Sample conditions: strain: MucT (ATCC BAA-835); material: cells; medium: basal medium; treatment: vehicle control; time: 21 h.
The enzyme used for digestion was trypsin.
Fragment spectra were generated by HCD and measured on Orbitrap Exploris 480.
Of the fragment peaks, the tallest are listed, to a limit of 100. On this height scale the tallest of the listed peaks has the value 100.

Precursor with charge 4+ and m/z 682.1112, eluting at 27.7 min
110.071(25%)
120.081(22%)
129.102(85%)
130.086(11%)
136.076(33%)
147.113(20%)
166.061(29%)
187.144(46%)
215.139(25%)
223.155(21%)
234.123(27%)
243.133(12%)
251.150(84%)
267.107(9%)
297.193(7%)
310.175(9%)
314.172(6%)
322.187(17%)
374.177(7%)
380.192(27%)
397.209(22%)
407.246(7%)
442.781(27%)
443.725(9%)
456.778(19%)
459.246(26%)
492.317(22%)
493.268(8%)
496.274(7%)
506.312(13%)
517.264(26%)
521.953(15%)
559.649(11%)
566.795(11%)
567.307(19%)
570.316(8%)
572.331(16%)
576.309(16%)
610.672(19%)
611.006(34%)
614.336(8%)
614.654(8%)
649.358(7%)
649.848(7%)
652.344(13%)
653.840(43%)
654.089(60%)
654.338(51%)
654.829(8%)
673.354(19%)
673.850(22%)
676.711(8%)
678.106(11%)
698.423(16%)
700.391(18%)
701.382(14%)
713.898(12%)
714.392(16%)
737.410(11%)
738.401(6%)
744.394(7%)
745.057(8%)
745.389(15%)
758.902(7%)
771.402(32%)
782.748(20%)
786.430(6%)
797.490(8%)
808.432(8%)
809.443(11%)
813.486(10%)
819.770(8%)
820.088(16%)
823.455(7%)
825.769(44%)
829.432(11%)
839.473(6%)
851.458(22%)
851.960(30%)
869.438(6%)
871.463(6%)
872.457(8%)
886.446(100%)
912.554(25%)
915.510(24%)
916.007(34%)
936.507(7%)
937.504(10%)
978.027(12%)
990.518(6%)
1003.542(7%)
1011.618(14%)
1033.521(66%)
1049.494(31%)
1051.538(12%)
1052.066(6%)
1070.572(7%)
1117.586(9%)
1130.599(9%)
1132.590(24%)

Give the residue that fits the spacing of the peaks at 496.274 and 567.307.
The spacing of 71.033 matches alanine (A), whose residue mass is 71.037.

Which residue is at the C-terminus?
It is lysine (K).

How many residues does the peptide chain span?
23 residues.

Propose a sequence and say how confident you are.
LHELMFPDRKLPAKYDGFAVSYK
Estimated confidence: near certain, 99%

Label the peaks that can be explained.
147.113 y1, 310.175 y2, 397.209 y3, 496.274 y4, 567.307 y5, 714.392 y6, 771.402 y7, 886.446 y8, 443.725 y8(2+), 1049.494 y9, 673.354 y12(2+), 1051.538 y18(2+), 701.382 y18(3+), 745.057 y19(3+), 782.748 y20(3+), 825.769 y21(3+), 871.463 y22(3+), 653.840 y22(4+), 251.150 b2, 380.192 b3, 493.268 b4, 559.649 b14(3+), 978.027 b16(2+), 652.344 b16(3+), 129.102 y1-H2O, 130.086 y1-NH3, 223.155 a2, 297.193 int PAK, 374.177 int ELM, 110.071 imm H, 120.081 imm F, 136.076 imm Y, 654.089 y22(4+) iso1, 654.338 y22(4+) iso2, 673.850 y12(2+) iso1, 745.389 y19(3+) iso1
Probable second peptide in the scan: TLKGKVDAVVFGEQLHRF, charge 3, m/z 682.05; its peaks: 215.139 b2, 322.187 y2, 459.246 y3, 572.331 y4, 700.391 y5, 813.486 b8, 829.432 y6, 912.554 b9, 1011.618 b10, 1033.521 y8, 1132.590 y9